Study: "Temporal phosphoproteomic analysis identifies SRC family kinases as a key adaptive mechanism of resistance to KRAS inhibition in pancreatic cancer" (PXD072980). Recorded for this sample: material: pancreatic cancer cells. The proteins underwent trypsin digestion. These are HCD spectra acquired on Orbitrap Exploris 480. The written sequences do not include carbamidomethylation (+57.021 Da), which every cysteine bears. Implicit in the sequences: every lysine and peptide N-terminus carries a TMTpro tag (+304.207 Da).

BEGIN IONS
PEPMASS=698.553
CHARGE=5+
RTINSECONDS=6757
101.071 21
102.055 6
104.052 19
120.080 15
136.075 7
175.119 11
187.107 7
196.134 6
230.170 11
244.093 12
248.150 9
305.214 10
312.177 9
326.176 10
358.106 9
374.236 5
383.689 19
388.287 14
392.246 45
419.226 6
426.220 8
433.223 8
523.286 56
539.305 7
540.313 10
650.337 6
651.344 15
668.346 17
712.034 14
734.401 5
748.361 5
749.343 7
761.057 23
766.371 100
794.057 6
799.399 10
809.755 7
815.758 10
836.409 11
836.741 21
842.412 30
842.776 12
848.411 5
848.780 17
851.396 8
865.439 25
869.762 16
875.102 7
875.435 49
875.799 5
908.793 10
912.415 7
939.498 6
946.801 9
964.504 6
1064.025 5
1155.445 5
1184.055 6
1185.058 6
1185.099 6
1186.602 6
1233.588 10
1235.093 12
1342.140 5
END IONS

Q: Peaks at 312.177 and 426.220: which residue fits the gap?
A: It works out to 114.043, which fits asparagine (N) (residue mass 114.043).

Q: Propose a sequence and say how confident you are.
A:
1) SMQDVVEDFKNKY(ph)EDEINHR 99%

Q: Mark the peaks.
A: {"y1": 175.119, "y2": 312.177, "y3": 426.220, "y4": 539.305, "y5": 668.346, "y7": 912.415, "y8": 1155.445, "y10++": 851.396, "y11+++": 712.034, "y12+++": 761.057, "y13+++": 799.399, "y14+++": 842.412, "y15+++": 875.435, "y17+++": 946.801, "b1": 392.246, "b2": 523.286, "b3": 651.344, "b4": 766.371, "b5": 865.439, "b6": 964.504, "y5-H2O": 650.337, "b4-H2O": 748.361, "b4-NH3": 749.343, "b5-NH3": 848.411, "int. QD": 244.093, "imm(Q)": 101.071, "imm(E)": 102.055, "imm(M)": 104.052, "imm(F)": 120.080, "imm(Y)": 136.075, "cleaved tag": 305.214}

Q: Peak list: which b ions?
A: b1, b2, b3, b4, b5 and b6.

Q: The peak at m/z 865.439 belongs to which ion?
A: m/z 865.439 is b5: the first 5 residues (SMQDV), charge 1+.

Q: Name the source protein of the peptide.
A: Keratin, type II cytoskeletal 7 (KRT7, P08729), residues 168 to 187.